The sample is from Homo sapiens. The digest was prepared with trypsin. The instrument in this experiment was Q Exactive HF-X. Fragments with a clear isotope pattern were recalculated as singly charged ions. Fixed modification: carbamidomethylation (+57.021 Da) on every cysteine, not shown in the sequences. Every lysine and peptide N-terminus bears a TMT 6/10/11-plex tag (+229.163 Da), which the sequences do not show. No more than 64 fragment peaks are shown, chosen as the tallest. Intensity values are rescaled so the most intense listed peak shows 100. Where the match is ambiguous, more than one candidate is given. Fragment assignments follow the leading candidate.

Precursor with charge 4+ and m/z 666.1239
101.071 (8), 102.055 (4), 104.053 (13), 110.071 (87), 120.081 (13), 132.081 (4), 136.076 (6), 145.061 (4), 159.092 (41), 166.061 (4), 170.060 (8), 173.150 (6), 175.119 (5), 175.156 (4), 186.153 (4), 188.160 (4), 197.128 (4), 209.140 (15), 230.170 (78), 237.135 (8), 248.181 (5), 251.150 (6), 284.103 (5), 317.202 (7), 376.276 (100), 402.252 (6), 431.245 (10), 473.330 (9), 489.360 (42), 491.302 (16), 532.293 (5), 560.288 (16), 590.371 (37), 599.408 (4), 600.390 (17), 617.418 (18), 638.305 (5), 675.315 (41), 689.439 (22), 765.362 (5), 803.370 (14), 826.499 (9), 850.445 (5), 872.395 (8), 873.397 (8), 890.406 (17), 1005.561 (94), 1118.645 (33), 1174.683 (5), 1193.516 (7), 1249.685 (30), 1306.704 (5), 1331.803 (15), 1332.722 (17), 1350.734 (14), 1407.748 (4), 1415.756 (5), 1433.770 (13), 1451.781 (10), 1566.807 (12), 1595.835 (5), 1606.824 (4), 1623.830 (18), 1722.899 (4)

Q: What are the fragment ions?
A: 102.055 -> immonium E; 104.053 -> immonium M; 110.071 -> immonium H; 209.140 -> internal HV-CO; 230.170 -> whole tag; 237.135 -> internal HV; 251.150 -> internal IH; 317.202 -> b(1); 376.276 -> y(1); 402.252 -> b(3)++; 491.302 -> y(2); 590.371 -> y(3); 689.439 -> y(4); 826.499 -> y(5); 1005.561 -> b(5); 1118.645 -> b(6); 1249.685 -> b(7); 1332.722 -> b(8)-H2O; 1350.734 -> b(8); 1433.770 -> b(9)-H2O; 1451.781 -> b(9); 1566.807 -> b(10); 1595.835 -> a(11); 1623.830 -> b(11); 1722.899 -> b(12)

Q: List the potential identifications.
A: SKESDIMTTN[+0.9840]GVIHVVDK
Reliability: confident, 98%
Other contenders: none

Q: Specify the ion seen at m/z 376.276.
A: The ion y(1) gives the peak at m/z 376.276; it corresponds to the last residue (K), charge 1+.

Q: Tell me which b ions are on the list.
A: b1, b3, b5, b6, b7, b8, b9, b10, b11 and b12.